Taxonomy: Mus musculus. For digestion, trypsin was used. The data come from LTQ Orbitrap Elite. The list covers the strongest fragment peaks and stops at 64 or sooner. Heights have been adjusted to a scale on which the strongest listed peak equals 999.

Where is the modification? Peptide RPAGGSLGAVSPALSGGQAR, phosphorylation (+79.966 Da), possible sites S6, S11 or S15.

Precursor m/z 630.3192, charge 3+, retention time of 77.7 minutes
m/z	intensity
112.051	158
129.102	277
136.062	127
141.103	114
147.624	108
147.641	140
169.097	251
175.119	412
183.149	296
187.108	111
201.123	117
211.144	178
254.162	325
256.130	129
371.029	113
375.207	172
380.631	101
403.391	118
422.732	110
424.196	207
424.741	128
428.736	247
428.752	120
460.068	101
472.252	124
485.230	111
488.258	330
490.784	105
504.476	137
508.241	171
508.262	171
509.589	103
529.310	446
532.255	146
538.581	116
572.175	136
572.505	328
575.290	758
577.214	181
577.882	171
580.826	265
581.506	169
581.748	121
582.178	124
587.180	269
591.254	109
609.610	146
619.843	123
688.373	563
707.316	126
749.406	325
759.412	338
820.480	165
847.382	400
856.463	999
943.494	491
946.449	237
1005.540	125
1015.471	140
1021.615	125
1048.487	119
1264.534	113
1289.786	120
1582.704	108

The evidence from b9 at 847.382, y10 at 943.494 and b10 at 946.449 fits S6 and not S11. With the modification on S6 there is a fit to y6 at 575.290, y7 at 688.373 and y9 at 856.463; with it on S15 there is not. S6 is the site: RPAGGS[Phospho]LGAVSPALSGGQAR.

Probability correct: 0.99
Ion assignments: 175.119 [y1] | 488.258 [y5] | 575.290 [y6] | 688.373 [y7] | 759.412 [y8] | 856.463 [y9] | 428.736 [y9^2+] | 943.494 [y10] | 472.252 [y10^2+] | 254.162 [b2] | 847.382 [b9] | 424.196 [b9^2+] | 946.449 [b10] | 508.262 [b6-H3PO4] | 749.406 [b9-H3PO4] | 375.207 [b9-H3PO4^2+] | 424.741 [b10-H3PO4^2+] | 1015.471 [b11-H2O] | 508.241 [b11-H2O^2+] | 141.103 [int. PA-CO] | 169.097 [int. PA] | 187.108 [int. VS] | 201.123 [int. LS] | 256.130 [int. SPA]